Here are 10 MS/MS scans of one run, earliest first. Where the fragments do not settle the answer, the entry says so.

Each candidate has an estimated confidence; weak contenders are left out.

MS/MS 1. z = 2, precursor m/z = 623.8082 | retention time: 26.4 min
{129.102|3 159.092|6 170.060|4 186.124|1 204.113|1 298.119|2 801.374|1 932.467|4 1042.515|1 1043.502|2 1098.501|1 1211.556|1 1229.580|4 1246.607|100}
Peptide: WQDEDGKKQL - 0.60 / another sequence or form - 0.40
Precursor neutral mass: 1245.602 Da
Explained peaks: 1246.607: precursor; 159.092: immonium W; 932.467: y8; 1043.502: y9-NH3; 298.119: b2-NH3; 1042.515: y9-H2O; 1098.501: b9-NH3

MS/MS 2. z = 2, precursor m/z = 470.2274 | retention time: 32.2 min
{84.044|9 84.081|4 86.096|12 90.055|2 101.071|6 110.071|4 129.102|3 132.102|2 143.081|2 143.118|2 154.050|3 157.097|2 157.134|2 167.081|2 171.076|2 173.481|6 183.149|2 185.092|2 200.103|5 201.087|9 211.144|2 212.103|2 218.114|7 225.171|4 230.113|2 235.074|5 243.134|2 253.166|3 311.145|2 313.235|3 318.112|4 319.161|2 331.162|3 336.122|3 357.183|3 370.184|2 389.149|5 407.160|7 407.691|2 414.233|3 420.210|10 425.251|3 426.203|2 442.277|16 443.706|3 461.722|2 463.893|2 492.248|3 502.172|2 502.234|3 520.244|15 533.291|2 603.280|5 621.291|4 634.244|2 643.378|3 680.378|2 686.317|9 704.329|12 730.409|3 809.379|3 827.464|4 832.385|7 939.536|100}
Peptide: SM[Oxidation]TAITTQA - 0.99
PTMs: oxidation on M2; Monoisotopic mass: 938.4379 Da; Bond coverage: 7 of 8; Precursor neutral mass: 938.440 Da
Explained peaks: 520.244: b5; 704.329: b7-H2O; 86.096: immonium L/I; 420.210: y4; 201.087: y2-NH3; 84.044: immonium Q-NH3; 407.160: b4; 832.385: b8-H2O; 218.114: y2; 101.071: immonium Q; 200.103: y2-H2O; 603.280: b6-H2O; 389.149: b4-H2O; 235.074: b2; 621.291: b6; 318.112: b3-H2O; 336.122: b3; 502.234: b5-H2O; 492.248: a5; 331.162: int TTQ; 171.076: b2-CH4SO; 533.291: y5; 90.055: y1; 319.161: y3

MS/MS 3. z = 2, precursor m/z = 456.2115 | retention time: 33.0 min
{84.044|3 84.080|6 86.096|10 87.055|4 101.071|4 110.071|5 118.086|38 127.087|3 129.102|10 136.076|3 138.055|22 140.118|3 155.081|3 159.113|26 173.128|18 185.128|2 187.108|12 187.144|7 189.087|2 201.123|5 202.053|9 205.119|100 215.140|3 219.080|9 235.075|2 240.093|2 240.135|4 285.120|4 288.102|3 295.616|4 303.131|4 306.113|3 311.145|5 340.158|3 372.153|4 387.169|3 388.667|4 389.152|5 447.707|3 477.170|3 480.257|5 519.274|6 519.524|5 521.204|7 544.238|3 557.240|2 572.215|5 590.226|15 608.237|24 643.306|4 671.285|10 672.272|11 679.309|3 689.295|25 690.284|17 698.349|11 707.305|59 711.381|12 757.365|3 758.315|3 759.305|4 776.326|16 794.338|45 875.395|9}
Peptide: AM[Oxidation]STNSVSV - 0.99
PTMs: oxidation on M2; Monoisotopic mass: 910.4066 Da; Bond coverage: 6 of 8; Precursor neutral mass: 910.408 Da
Explained peaks: 205.119: y2; 707.305: b7; 794.338: b8; 118.086: y1; 689.295: b7-H2O; 608.237: b6; 690.284: b7-NH3; 776.326: b8-H2O; 590.226: b6-H2O; 187.108: y2-H2O; 219.080: b2; 521.204: b5; 389.152: b4-H2O; 303.131: int STN; 87.055: immonium N; 643.306: b7-CH4SO; 285.120: int STN-H2O; 155.081: b2-CH4SO; 288.102: b3-H2O; 306.113: b3; 544.238: b6-CH4SO; 679.309: a7; 235.075: int M[Oxidation]S; 189.087: int ST

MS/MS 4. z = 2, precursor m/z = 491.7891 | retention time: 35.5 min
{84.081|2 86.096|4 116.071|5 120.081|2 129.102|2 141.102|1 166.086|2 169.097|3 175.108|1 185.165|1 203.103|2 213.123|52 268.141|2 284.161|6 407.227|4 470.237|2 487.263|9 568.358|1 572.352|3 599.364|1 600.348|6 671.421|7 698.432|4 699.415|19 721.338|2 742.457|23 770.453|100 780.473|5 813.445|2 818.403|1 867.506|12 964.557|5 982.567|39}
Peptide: TTQRIVAPP - 0.99
PTMs: none; Monoisotopic mass: 981.5607 Da; Bond coverage: 6 of 8; Precursor neutral mass: 981.564 Da
Explained peaks: 770.453: b7; 213.123: y2; 982.567: precursor; 742.457: a7; 699.415: b6; 867.506: b8; 487.263: b4; 671.421: a6; 284.161: y3; 600.348: b5; 780.473: y7; 116.071: y1; 86.096: immonium L/I; 572.352: a5; 169.097: int AP; 470.237: b4-NH3; 203.103: b2; 175.108: a2; 141.102: int AP-CO

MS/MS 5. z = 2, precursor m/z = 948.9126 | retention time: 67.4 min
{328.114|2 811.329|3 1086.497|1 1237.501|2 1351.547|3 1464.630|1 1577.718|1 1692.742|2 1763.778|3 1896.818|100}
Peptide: KM[Oxidation]YEGGEPDDVGGLLDAD - 0.90
PTMs: oxidation on M2; Monoisotopic mass: 1895.8095 Da; Bond coverage: 7 of 17; Precursor neutral mass: 1895.811 Da
Explained peaks: 1896.818: precursor; 1351.547: b13; 1763.778: b17; 811.329: b7; 1692.742: b16; 1237.501: b11; 1577.718: b15; 1464.630: b14; 1086.497: y11

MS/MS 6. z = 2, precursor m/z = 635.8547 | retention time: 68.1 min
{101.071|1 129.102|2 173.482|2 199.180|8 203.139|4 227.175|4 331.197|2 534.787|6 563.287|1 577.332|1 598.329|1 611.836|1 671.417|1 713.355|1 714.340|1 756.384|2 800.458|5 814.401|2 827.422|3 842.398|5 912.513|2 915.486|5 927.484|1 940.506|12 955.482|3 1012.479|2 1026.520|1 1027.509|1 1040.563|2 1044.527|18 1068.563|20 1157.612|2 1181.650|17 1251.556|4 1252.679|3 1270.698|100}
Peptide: LLEDERALQLA - 0.99
PTMs: none; Monoisotopic mass: 1269.6929 Da; Bond coverage: 10 of 10; Precursor neutral mass: 1269.695 Da
Explained peaks: 1270.698: precursor; 1068.563: b9; 1044.527: y9; 1181.650: b10; 940.506: b8; 199.180: a2; 534.787: b9 2+; 800.458: y7; 915.486: y8; 227.175: b2; 203.139: y2; 827.422: b7; 1040.563: a9; 1157.612: y10; 912.513: a8; 756.384: b6; 331.197: y3; 671.417: y6; 1026.520: y9-H2O; 101.071: immonium Q; 1027.509: y9-NH3

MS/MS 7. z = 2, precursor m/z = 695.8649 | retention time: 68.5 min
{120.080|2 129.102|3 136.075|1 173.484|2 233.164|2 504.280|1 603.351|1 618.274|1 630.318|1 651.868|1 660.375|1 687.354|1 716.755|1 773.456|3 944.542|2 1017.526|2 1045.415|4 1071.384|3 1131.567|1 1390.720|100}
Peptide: FLKDVGIEDNQL - 0.90
PTMs: none; Monoisotopic mass: 1389.7140 Da; Bond coverage: 7 of 11; Precursor neutral mass: 1389.715 Da
Explained peaks: 1390.720: precursor; 773.456: b7; 120.080: immonium F; 1017.526: b9; 233.164: a2; 603.351: b5; 1131.567: b10; 630.318: b11 2+; 687.354: precursor-NH3 2+; 618.274: y5; 660.375: b6; 504.280: b4

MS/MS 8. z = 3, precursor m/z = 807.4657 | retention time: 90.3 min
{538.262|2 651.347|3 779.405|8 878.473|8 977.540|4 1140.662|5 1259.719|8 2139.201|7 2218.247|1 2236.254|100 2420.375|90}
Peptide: ALPPGSQALQVVPDLSKKVASTLT - 0.60 / another sequence or form - 0.40
Precursor neutral mass: 2419.375 Da
Explained peaks: 2236.254: y22; 2420.375: precursor; 1259.719: y12; 2139.201: y21; 651.347: b7; 538.262: int PPGSQA; 2218.247: y22-H2O

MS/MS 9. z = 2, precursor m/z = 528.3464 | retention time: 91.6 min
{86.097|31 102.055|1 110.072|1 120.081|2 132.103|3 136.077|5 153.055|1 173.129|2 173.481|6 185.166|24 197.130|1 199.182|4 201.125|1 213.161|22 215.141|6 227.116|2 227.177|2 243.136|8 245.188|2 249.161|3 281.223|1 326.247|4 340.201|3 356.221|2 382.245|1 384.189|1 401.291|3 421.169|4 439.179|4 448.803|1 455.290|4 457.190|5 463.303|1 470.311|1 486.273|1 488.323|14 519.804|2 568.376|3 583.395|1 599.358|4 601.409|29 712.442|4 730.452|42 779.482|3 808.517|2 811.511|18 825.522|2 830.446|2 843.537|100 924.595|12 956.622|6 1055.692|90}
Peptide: VLLEISRIL - 0.99
PTMs: none; Monoisotopic mass: 1054.6750 Da; Bond coverage: 8 of 8; Precursor neutral mass: 1054.678 Da
Explained peaks: 843.537: y7; 1055.692: precursor; 730.452: y6; 86.097: immonium L/I; 601.409: y5; 185.166: a2; 213.161: b2; 811.511: b7; 488.323: y4; 924.595: b8; 243.136: int LE; 215.141: int LE-CO; 956.622: y8; 712.442: y6-H2O; 326.247: b3; 455.290: b4; 132.103: y1; 401.291: y3; 568.376: b5; 245.188: y2; 227.177: y2-H2O; 356.221: int LLE; 173.129: int IS-CO; 825.522: y7-H2O; 201.125: int IS; 470.311: y4-H2O; 583.395: y5-H2O; 486.273: int EISR; 102.055: immonium E

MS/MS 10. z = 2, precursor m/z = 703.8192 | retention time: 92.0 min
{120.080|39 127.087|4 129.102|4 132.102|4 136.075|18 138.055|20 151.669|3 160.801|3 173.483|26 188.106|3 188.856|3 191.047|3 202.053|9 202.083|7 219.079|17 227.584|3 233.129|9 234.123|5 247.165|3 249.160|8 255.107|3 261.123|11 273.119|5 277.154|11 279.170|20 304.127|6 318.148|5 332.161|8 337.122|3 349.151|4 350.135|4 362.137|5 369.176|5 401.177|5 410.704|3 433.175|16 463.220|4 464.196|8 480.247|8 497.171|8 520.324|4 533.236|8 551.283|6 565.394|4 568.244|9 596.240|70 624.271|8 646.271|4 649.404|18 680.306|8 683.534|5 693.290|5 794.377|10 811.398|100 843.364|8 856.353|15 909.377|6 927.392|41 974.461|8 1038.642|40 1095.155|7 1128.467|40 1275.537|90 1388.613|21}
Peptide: AM[Oxidation]VDYPYASNFL - 0.99
PTMs: oxidation on M2; Monoisotopic mass: 1405.6224 Da; Bond coverage: 9 of 11; Precursor neutral mass: 1405.624 Da
Explained peaks: 811.398: y7; 1275.537: b11; 596.240: b5; 927.392: b8; 1128.467: b10; 120.080: immonium F; 279.170: y2; 136.075: immonium Y; 219.079: b2; 433.175: b4; 856.353: b7; 261.123: int YP; 794.377: y7-NH3; 233.129: int YP-CO; 568.244: a5; 680.306: int PYASNF; 533.236: int PYASN; 332.161: int PYA; 480.247: y4; 974.461: y8; 202.083: int SN; 551.283: y5; 909.377: b8-H2O; 693.290: b6; 362.137: int M[Oxidation]VD; 318.148: b3; 369.176: b4-CH4SO; 273.119: int ASN; 132.102: y1; 349.151: int SNF; 463.220: y4-NH3; 255.107: int ASN-H2O

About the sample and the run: The sample comes from Homo sapiens. Sample conditions: run type: fraction series; strain: SK-N-MC expressing HLA-A*02:01; material: cells; health: Ewing sarcoma; treatment: untreated; extract: HLA class I peptides (bb7.2 immunoprecipitation); fraction: 2. Data were acquired on peptides that had not been treated with a protease. The mass spectrometer used for acquisition was Orbitrap Fusion.